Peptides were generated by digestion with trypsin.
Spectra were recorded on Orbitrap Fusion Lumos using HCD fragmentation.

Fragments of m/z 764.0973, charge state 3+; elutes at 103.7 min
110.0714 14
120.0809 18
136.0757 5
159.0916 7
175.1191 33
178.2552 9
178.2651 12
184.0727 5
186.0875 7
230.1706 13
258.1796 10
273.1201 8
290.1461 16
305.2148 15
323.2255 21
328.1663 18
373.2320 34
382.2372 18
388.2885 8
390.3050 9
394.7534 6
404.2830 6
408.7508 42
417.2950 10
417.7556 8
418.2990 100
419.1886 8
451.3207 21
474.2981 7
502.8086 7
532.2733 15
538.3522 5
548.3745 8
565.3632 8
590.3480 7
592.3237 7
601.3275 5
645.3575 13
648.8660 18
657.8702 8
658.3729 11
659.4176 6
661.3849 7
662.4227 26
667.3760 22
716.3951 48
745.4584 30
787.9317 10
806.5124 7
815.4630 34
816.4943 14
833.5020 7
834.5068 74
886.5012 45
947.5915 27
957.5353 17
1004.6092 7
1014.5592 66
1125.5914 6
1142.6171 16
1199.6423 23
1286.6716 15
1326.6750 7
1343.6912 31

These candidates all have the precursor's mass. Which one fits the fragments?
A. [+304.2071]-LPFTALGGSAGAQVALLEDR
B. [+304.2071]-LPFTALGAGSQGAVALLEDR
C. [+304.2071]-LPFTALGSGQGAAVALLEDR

C, [+304.2071]-LPFTALGSGQGAAVALLEDR.

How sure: almost certain, 99%
What each peak is: 120.0809 [imm(F)], 175.1191 [y1], 186.0875 [int. GQ], 273.1201 [y2-NH3], 290.1461 [y2], 305.2148 [intact tag], 390.3050 [a1], 418.2990 [b1], 419.1886 [y3], 532.2733 [y4], 645.3575 [y5], 662.4227 [b3], 716.3951 [y6], 745.4584 [b4-H2O], 806.5124 [a5], 815.4630 [y7], 816.4943 [b5-H2O], 834.5068 [b5], 886.5012 [y8], 947.5915 [b6], 957.5353 [y9], 1004.6092 [b7], 1014.5592 [y10], 1125.5914 [y11-NH3], 1142.6171 [y11], 1199.6423 [y12], 1286.6716 [y13], 1326.6750 [y14-NH3], 1343.6912 [y14]